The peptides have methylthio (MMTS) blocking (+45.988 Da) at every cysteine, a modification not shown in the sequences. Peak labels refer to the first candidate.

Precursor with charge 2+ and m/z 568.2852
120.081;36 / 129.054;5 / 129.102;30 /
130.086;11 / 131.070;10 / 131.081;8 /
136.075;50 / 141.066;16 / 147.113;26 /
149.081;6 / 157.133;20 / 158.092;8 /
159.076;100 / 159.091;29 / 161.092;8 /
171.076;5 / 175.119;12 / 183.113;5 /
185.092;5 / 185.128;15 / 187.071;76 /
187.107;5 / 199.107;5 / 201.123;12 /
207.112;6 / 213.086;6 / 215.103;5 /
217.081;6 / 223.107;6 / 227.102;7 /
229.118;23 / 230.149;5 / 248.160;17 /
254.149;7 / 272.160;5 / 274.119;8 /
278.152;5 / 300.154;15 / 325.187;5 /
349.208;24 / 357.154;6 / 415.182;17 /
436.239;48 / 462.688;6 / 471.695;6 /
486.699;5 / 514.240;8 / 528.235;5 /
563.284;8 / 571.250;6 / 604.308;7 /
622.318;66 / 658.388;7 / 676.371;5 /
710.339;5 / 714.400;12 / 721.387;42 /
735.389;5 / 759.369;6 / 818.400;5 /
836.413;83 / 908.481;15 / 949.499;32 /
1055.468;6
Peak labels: 147.113 y1+ | 248.160 y2+ | 349.208 y3+ | 436.239 y4+ | 622.318 y5+ | 721.387 y6+ | 836.413 y7+ | 949.499 y8+ | 187.071 b2+ | 300.154 b3+ | 415.182 b4+ | 129.102 y1-H2O+ | 130.086 y1-NH3+ | 230.149 y2-H2O+ | 604.308 y5-H2O+ | 818.400 y7-H2O+ | 159.076 a2+ | 272.160 a3+ | 157.133 AL-CO internal | 185.128 AL internal | 187.107 DV-CO internal | 201.123 LD-CO internal | 215.103 DV internal | 229.118 LD internal | 274.119 WS internal | 159.091 immonium W
What it could be:
1. DALDVWSTTK, probability 0.99
Modified residues: none
Formula: C50H78N12O18
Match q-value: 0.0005

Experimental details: The specimen is from Marchantia polymorpha. Peptides were produced with trypsin as the protease. Spectra were acquired by HCD fragmentation; the instrument was Orbitrap Exploris 480.